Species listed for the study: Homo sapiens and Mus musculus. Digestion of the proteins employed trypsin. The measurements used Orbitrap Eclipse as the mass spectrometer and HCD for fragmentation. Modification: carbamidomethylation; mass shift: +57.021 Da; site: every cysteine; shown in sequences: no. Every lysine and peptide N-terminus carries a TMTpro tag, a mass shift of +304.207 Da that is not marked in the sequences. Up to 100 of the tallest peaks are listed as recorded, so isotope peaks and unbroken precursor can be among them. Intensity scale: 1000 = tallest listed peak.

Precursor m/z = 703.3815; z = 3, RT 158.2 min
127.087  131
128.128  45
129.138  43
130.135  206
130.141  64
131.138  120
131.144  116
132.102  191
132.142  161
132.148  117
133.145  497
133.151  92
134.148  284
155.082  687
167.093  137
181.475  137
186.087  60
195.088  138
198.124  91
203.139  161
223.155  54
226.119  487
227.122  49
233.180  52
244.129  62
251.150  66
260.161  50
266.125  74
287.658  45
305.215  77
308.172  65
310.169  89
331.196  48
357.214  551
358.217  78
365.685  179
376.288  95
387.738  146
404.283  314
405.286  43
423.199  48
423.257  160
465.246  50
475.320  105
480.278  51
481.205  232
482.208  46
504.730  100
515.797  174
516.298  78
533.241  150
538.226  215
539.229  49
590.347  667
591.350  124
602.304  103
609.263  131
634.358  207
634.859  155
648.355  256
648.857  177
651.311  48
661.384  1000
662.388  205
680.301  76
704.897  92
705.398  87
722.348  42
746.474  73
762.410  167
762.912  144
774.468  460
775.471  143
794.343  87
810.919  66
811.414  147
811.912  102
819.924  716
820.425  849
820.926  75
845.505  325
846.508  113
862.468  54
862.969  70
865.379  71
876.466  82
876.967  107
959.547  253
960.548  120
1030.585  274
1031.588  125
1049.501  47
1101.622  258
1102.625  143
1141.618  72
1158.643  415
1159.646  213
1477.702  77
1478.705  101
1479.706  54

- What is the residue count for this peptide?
  Its length is 19 residues.

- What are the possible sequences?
  VADALANAAGHLDDLPGAL
Confidence: confident

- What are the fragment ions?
  int. PG-CO 127.087
reporter 128.128
reporter 129.138
reporter 130.135
reporter 130.141
reporter 131.138
reporter 131.144
reporter 132.142
reporter 132.148
reporter 133.145
reporter 133.151
reporter 134.148
int. PG 155.082
int. GH-CO 167.093
int. AN 186.087
int. GH 195.088
y2 203.139
int. HL-CO 223.155
int. PGA 226.119
int. PGA isotope 227.122
int. HL 251.150
y3 260.161
int. AGH 266.125
whole tag 305.215
int. GHL 308.172
y4 357.214
y4 isotope 358.217
a1 376.288
b1 404.283
b1 isotope 405.286
int. GHLD 423.199
b2 475.320
int. HLDD 481.205
int. HLDD isotope 482.208
b3 590.347
b3 isotope 591.350
b11 2+ 648.355
b11 2+ isotope 648.857
b4 661.384
b4 isotope 662.388
a5 746.474
b13 2+ 762.410
b13 2+ isotope 762.912
b5 774.468
b5 isotope 775.471
b14-H2O 2+ 810.919
b14-NH3 2+ 811.414
b14-NH3 2+ isotope 811.912
b14 2+ 819.924
b14 2+ isotope 820.425
b14 2+ 2nd isotope 820.926
b6 845.505
b6 isotope 846.508
b15 2+ 876.466
b15 2+ isotope 876.967
b7 959.547
b7 isotope 960.548
b8 1030.585
b8 isotope 1031.588
b9 1101.622
b9 isotope 1102.625
b10-NH3 1141.618
b10 1158.643
b10 isotope 1159.646